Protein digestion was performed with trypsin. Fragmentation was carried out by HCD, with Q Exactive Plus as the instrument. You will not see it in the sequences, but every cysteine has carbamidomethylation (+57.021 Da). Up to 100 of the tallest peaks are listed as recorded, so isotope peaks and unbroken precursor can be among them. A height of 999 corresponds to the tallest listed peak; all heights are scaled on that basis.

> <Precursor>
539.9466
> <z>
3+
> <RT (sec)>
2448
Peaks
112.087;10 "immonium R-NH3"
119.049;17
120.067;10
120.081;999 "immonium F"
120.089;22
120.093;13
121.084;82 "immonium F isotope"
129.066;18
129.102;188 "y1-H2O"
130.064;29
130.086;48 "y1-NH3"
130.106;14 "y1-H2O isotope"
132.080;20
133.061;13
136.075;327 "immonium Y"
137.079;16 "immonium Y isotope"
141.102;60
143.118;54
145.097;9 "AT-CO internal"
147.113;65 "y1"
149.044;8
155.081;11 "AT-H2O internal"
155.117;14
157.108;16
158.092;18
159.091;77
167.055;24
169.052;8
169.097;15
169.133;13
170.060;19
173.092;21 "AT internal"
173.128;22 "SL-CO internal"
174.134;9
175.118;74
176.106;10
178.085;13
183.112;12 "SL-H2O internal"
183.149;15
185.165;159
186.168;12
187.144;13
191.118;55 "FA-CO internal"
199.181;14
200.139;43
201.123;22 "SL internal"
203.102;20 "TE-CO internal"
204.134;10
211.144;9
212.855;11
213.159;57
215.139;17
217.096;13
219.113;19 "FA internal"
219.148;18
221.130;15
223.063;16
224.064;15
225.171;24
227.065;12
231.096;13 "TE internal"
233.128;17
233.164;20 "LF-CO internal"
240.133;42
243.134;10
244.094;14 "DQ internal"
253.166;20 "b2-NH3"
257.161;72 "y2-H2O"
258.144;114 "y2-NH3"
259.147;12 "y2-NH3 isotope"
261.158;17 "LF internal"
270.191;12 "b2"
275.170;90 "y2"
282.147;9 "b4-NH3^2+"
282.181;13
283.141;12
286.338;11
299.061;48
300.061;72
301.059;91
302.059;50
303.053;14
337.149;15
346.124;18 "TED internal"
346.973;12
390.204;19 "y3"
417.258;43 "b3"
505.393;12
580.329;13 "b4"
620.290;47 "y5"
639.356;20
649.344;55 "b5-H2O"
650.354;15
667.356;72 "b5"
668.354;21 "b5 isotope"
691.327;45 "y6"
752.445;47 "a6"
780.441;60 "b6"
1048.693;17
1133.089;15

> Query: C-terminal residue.
Lysine, symbol K.

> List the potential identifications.
1. RLFYSLFATEDQK, 99%

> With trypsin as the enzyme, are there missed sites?
Cleavage did not occur after R1; the total is 1.

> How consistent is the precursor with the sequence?
m/z calculated: 539.9472. Resulting error: -1.2 ppm.